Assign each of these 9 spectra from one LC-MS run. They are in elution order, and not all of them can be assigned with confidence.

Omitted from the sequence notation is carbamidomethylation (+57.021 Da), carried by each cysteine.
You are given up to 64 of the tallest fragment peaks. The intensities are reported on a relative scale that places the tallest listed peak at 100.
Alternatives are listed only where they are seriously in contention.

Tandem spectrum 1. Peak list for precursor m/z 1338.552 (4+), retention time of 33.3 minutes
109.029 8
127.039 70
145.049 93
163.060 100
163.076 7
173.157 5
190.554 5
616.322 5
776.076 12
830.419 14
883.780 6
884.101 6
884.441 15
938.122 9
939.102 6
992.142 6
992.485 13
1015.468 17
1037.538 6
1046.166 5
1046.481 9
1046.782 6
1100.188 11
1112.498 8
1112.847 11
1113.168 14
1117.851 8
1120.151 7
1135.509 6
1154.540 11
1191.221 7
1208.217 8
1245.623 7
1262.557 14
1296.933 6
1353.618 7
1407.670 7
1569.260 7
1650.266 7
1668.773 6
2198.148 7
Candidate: unknown
Neutral mass: 5350.179 Da

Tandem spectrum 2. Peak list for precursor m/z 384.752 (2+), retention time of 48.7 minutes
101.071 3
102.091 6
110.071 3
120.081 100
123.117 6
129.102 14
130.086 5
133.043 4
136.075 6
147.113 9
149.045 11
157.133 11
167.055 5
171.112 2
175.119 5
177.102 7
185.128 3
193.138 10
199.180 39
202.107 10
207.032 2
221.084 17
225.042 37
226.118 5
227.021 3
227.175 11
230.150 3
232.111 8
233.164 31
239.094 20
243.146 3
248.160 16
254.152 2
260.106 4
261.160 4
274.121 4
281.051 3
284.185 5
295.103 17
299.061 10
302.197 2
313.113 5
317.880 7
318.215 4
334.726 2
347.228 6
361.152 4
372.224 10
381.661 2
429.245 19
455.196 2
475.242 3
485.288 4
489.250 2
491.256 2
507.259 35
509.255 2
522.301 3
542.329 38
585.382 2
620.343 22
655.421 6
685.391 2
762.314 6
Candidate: LIIGPQK - 0.80
Neutral mass: 767.489 Da
Matched peaks: y1 = 147.113; y3 = 372.224; y4 = 429.245; y5 = 542.329; b2 = 227.175; y1-18 = 129.102; y1-17 = 130.086; a2 = 199.180; immonium Q = 101.071

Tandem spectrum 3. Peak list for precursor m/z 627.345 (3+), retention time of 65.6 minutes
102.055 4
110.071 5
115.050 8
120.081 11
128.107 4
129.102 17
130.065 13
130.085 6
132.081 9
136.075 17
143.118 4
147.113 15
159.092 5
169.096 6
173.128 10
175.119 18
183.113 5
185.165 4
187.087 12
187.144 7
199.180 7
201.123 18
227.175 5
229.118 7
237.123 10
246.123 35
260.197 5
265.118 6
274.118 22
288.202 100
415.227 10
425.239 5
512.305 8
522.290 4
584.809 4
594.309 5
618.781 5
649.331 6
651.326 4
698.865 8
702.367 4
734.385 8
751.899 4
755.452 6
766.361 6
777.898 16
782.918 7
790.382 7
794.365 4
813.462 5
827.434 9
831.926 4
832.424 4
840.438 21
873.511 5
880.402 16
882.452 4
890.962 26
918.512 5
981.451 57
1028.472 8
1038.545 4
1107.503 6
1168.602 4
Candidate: no confident match
Neutral mass: 1879.013 Da

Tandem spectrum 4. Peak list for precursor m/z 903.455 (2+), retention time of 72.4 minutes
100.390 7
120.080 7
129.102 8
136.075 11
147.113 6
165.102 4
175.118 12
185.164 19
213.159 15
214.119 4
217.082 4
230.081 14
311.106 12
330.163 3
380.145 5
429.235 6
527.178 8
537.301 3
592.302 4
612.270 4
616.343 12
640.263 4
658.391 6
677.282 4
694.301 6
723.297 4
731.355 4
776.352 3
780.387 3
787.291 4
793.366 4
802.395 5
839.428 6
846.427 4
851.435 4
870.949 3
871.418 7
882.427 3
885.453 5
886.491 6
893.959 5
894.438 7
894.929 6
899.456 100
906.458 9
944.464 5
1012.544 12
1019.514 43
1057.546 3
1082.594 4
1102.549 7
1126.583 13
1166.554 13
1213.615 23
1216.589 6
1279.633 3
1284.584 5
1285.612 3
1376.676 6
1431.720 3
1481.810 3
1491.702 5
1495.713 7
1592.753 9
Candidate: VITDYSNLPADAQLER with an M+1 precursor - 0.90
Chemical formula: C78H125N21O28; Calculated monoisotopic mass: 1803.9003 Da; Neutral mass: 1804.895 Da (M+1 peak); Order not fixed by the main ion series: V1-I2, A12-E15
Matched peaks: y1 = 175.118; y5 = 616.343; y6 = 731.355; y7 = 802.395; y8 = 899.456; y9 = 1012.544; y10 = 1126.583; y11 = 1213.615; y12 = 1376.676; y13 = 1491.702; y14 = 1592.753; b2 = 213.159; b4 = 429.235; b5 = 592.302; b7 = 793.366; b8 = 906.458; y8-17 = 882.427; b7-17 = 776.352; a2 = 185.164; precursor-18^2+ = 893.959; precursor-17^2+ = 894.438; TD internal = 217.082; ITD internal = 330.163; TDY internal = 380.145; immonium Y = 136.075

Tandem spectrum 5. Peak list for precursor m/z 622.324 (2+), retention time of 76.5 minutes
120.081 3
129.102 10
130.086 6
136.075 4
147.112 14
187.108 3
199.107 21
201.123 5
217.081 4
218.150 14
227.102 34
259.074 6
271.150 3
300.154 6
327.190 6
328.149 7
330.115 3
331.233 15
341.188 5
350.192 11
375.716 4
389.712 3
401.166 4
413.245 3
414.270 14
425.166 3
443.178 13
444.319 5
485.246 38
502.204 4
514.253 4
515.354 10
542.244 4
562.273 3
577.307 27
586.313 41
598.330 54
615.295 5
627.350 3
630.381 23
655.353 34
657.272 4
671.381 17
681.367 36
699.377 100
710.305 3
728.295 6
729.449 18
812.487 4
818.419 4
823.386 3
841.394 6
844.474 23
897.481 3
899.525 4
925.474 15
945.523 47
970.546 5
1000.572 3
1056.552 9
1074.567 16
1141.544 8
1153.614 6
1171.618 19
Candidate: no reliable match
Neutral mass: 1242.633 Da

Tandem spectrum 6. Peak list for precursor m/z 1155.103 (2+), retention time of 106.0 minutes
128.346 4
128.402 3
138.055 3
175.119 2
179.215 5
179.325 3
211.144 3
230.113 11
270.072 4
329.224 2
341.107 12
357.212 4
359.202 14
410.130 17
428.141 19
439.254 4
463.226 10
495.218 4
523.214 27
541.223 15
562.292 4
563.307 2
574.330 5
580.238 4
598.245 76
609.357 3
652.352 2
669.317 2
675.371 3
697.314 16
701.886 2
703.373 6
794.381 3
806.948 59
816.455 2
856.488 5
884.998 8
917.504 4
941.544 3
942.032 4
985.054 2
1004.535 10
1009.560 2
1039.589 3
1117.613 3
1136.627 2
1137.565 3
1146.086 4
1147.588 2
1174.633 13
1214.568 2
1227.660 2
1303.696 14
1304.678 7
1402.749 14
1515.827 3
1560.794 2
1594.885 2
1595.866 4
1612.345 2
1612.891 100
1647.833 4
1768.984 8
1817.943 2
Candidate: unassigned
Neutral mass: 2308.191 Da

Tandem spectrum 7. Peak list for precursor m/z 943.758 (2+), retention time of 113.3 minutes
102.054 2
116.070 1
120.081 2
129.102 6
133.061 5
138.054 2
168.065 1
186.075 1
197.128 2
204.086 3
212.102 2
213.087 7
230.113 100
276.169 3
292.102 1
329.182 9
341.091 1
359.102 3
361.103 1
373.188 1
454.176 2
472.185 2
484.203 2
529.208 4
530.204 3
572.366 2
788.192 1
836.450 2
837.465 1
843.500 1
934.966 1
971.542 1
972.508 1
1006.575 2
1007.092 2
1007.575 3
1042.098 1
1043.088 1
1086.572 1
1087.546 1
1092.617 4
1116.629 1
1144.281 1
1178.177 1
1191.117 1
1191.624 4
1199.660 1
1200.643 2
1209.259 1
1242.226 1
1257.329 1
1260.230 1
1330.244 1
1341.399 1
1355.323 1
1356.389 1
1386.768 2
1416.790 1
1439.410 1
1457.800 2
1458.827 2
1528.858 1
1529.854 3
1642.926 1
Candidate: not identified
Neutral mass: 1885.501 Da

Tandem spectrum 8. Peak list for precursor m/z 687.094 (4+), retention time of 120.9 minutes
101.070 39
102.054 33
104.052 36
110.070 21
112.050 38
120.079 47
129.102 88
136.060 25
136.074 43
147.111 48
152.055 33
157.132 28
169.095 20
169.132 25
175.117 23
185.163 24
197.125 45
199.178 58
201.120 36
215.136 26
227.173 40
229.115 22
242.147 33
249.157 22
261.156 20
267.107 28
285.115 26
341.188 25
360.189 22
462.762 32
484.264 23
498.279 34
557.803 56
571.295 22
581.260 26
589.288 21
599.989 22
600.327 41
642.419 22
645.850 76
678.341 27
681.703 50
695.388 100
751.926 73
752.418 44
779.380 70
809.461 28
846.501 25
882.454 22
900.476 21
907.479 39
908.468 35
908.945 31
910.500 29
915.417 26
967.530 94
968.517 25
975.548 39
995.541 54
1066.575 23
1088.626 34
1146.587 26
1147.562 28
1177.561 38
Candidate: unknown
Neutral mass: 2744.347 Da

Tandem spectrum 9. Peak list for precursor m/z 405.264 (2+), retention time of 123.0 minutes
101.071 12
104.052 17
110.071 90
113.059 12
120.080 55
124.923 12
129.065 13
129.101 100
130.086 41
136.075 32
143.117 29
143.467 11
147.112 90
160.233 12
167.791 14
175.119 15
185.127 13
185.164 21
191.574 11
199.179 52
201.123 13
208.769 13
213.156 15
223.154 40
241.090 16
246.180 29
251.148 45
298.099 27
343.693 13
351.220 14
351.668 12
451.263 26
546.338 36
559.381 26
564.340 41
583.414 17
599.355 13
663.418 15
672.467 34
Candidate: no confident match
Neutral mass: 808.513 Da

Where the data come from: Proteins were digested with trypsin. Fragmentation by HCD; spectra measured on Orbitrap Exploris 480.